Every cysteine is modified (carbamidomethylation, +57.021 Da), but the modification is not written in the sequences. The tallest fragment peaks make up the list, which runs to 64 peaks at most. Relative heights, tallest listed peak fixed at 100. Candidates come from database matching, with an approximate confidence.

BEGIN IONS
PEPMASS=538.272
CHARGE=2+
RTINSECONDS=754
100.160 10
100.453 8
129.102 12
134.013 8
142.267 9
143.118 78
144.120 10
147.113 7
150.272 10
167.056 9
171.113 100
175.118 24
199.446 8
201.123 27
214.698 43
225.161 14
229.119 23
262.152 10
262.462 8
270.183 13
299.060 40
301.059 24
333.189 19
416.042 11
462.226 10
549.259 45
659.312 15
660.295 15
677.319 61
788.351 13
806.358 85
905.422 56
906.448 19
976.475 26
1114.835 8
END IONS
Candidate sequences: {"VAVEQSEASR": 0.99}
Calculated mass: 1074.5306 Da
Cleavages seen: 9 of 9
Source protein: Tryptophan synthase alpha chain (trpA, P9WFY1)
Residues the ladder does not order: none
Identified fragments: 143.118 a2 | 144.120 a2+i | 171.113 b2 | 175.118 y1 | 201.123 int. VE-CO | 229.119 int. VE | 262.152 y2 | 270.183 b3 | 333.189 y3 | 462.226 y4 | 549.259 y5 | 659.312 y6-H2O | 660.295 y6-NH3 | 677.319 y6 | 788.351 y7-H2O | 806.358 y7 | 905.422 y8 | 976.475 y9

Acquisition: The sample originates from Mycobacterium tuberculosis. Cells grown statically in Middlebrook 7H9 with OADC, bead-beating lysis, SDS/DTT, 1D SDS-PAGE, in-gel trypsin digestion (fractionated or total load), C18 cleanup; nano-LC C18 with Q Exactive HF, data-dependent top-25 HCD. Sample conditions: material: cells; medium: Middlebrook 7H9 with OADC; extract: whole-cell lysate, in-gel trypsin digest. For digestion, trypsin was used.